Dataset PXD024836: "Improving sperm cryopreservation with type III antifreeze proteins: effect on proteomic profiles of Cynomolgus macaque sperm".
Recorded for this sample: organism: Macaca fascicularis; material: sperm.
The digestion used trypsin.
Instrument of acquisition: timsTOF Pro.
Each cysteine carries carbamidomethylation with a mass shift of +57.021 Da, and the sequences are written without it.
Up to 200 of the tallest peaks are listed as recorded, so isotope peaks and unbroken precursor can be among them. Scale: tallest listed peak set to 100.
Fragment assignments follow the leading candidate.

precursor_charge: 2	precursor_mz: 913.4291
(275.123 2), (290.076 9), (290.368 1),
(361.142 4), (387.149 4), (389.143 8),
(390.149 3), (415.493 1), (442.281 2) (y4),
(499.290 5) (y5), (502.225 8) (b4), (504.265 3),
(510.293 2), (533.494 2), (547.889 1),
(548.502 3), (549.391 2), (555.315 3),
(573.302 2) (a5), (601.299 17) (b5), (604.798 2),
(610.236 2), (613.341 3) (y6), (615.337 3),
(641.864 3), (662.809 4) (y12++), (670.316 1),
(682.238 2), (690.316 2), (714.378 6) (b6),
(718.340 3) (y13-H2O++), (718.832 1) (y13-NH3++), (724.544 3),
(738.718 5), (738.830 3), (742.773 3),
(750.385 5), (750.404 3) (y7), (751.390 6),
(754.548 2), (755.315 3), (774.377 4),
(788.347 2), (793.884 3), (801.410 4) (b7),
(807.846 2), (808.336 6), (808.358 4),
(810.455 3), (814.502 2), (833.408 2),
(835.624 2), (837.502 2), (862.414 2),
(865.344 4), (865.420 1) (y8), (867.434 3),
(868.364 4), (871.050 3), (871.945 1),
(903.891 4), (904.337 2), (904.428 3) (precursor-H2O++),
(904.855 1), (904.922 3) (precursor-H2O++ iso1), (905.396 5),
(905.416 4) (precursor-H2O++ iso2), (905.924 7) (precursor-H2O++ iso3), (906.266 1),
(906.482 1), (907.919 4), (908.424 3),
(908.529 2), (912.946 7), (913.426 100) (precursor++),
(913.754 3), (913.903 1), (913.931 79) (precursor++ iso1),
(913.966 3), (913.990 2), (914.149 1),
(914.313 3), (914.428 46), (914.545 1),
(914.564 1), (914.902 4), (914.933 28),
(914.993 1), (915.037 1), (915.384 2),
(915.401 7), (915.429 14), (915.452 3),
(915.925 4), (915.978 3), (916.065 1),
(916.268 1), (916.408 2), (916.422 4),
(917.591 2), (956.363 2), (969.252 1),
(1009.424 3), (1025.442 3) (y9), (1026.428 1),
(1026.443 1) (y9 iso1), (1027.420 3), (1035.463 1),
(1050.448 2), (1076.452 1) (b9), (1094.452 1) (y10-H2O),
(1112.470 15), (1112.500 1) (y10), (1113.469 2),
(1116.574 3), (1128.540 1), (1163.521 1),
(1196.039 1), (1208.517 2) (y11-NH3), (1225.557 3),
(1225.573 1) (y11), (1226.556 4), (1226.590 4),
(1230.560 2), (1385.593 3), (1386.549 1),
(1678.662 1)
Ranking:
#1 IVCEVLSCDHNGGLPR (prob. 0.99)
Mods: only the fixed ones; Share of listed intensity explained: 43%; Backbone bonds with an ion: 9 of 15; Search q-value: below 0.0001; Precursor neutral mass: 1824.844 Da